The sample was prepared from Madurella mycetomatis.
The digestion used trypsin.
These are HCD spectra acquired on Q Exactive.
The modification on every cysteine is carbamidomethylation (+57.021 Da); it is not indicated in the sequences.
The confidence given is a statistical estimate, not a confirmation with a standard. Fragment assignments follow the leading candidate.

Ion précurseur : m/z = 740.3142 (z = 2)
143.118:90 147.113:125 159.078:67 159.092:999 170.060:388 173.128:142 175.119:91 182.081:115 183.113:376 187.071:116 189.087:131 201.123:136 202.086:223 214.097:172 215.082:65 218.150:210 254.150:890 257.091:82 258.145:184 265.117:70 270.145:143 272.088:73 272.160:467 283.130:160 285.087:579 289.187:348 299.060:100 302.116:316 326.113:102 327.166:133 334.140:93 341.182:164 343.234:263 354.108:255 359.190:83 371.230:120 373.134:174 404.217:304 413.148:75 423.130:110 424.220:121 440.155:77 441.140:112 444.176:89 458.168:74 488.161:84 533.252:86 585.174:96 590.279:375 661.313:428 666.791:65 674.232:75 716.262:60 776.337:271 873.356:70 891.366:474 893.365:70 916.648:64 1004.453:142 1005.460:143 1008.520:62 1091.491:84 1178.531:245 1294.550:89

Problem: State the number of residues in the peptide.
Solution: It has 14 residues.

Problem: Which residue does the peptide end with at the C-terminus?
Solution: Lysine [K].

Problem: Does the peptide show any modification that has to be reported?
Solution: No, there is none to report.

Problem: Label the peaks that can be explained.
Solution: 147.11 y1 +K, 218.15 y2 +A, 289.19 y3 +A, 404.22 y4 +D, 533.25 y5 +E, 590.28 y6 +G, 661.31 y7 +A, 776.34 y8 +D, 891.37 y9 +D, 1004.45 y10 +I, 1091.49 y11 +S, 1178.53 y12 +S, 302.12 b2 +WD, 201.12 y2-NH3, 272.16 y3-NH3, 873.36 y9-H2O, 458.17 b4-H2O, 159.08 internal DA-CO, 187.07 internal DA, 373.13 internal DAGE, 159.09 immonium W, 1005.46 y10 iso1

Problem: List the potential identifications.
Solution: WDSSIDDAGEDAAK, 99%

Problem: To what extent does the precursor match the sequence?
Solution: Calculated m/z 740.3153 implies an error of -1.5 ppm.

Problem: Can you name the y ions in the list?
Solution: y1, y2, y3, y4, y5, y6, y7, y8, y9, y10, y11 and y12.

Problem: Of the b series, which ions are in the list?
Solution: b2.

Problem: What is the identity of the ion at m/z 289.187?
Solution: Peak at m/z 289.187, assigned y3: the last 3 residues (AAK), charge 1+.